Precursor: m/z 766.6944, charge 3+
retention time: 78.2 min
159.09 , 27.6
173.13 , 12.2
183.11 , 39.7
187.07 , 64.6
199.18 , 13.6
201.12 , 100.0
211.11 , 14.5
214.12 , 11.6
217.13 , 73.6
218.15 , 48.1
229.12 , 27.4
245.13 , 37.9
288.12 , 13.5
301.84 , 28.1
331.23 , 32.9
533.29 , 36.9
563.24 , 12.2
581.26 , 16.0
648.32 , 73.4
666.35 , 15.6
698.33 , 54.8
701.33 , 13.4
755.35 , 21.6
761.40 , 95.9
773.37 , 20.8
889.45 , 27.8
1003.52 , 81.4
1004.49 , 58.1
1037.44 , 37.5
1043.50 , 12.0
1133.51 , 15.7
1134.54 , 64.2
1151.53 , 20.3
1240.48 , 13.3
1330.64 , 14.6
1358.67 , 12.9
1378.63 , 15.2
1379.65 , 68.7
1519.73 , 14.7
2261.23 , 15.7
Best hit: EVGETTVGM(ox)PFMNQLDSDIAK
How sure: 65%
Other contenders: EVGETTVGMPFM(ox)NQLDSDIAK 35%
The site of the modification is ambiguous.
Protein match: G domain-containing protein (SMACR_05289, A0A8S8ZJY5)
Residues: 164-184
Interpreted peaks (best match): internal-GE 187.07 | a2 201.12 | b2-H2O 211.11 | internal-PF-CO 217.13 | y2 218.15 | b2 229.12 | internal-PF 245.13 | internal-GET 288.12 | y3 331.23 | y5 533.29 | y6 648.32 | b7-H2O 698.33 | b8-H2O 755.35 | y7 761.40 | b8 773.37 | y8 889.45 | y9 1003.52 | y10 1134.54

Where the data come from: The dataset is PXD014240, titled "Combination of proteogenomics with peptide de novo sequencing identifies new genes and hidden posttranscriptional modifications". Sample source (organism): Sordaria macrospora. Recorded for this sample: strain: R19027 (wild type); genotype: wild type; genome: PRJNA391581; material: mycelium; time: 7 days; medium: BMM liquid medium; method: trypsin digestion, pH 8. The proteins underwent trypsin digestion.